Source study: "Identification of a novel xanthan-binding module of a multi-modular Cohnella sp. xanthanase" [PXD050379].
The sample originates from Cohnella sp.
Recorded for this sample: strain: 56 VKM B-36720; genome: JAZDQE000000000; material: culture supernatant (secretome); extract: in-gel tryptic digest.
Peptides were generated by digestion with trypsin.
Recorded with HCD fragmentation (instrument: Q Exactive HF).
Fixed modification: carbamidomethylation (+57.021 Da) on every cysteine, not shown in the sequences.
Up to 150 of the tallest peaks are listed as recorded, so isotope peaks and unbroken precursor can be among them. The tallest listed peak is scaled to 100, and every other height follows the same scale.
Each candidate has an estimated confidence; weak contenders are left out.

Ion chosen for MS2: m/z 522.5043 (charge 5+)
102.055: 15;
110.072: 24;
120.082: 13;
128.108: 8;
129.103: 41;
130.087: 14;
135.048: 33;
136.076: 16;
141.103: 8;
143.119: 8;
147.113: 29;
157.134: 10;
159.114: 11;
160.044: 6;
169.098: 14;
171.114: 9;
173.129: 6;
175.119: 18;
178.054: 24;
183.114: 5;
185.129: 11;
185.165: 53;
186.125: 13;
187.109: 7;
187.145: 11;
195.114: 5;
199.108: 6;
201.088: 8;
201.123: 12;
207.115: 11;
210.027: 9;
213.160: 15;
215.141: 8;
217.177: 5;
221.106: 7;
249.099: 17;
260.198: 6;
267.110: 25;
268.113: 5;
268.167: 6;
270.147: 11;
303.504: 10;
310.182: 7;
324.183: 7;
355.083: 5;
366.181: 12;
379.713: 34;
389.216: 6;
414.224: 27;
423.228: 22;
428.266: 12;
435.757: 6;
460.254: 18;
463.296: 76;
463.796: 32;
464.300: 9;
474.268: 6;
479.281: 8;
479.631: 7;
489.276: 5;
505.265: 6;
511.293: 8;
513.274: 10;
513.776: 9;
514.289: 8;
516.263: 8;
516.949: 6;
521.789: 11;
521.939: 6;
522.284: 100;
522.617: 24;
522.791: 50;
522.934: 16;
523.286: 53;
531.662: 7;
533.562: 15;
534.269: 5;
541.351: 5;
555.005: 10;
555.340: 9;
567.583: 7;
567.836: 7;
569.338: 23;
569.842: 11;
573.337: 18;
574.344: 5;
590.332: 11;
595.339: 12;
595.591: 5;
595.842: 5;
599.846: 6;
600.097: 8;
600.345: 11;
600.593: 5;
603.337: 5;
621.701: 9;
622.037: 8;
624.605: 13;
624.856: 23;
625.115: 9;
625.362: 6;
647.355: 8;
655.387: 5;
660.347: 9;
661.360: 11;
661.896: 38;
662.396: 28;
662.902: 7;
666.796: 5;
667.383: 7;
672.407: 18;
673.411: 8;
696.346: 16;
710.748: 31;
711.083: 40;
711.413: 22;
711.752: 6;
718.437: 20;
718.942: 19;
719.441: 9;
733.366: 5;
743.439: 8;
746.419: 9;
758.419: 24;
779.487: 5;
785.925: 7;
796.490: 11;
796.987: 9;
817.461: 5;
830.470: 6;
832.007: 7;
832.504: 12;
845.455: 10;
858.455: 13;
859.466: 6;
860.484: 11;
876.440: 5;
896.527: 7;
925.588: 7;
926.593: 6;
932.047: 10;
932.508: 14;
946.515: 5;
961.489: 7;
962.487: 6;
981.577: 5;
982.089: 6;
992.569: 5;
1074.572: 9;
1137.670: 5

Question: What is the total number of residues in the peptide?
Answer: Residues: 25.

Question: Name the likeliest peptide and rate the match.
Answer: {"LVEHPAVAEAGVIGKPDPLRGEIIK": 0.99}

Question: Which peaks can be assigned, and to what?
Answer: [(147.113, "y1"), (260.198, "y2"), (187.145, "y3(2+)"), (925.588, "y8"), (463.296, "y8(2+)"), (1137.670, "y10"), (569.338, "y10(2+)"), (661.896, "y12(2+)"), (718.437, "y13(2+)"), (796.490, "y15(2+)"), (832.007, "y16(2+)"), (555.005, "y16(3+)"), (896.527, "y17(2+)"), (932.047, "y18(2+)"), (621.701, "y18(3+)"), (981.577, "y19(2+)"), (710.748, "y21(3+)"), (213.160, "b2"), (647.355, "b6"), (324.183, "b6(2+)"), (746.419, "b7"), (817.461, "b8"), (946.515, "b9"), (1074.572, "b11"), (129.103, "y1-H2O"), (130.087, "y1-NH3"), (185.165, "a2"), (268.167, "internal PAV"), (366.181, "internal VEH"), (423.228, "internal PDPL"), (102.055, "imm E"), (110.072, "imm H"), (463.796, "y8(2+) isotope"), (464.300, "y8(2+) 2nd isotope"), (555.340, "y16(3+) isotope"), (569.842, "y10(2+) isotope"), (622.037, "y18(3+) isotope"), (662.396, "y12(2+) isotope"), (662.902, "y12(2+) 2nd isotope"), (711.083, "y21(3+) isotope"), (711.413, "y21(3+) 2nd isotope"), (711.752, "y21(3+) 3rd isotope"), (718.942, "y13(2+) isotope"), (719.441, "y13(2+) 2nd isotope"), (796.987, "y15(2+) isotope"), (832.504, "y16(2+) isotope"), (926.593, "y8 isotope")]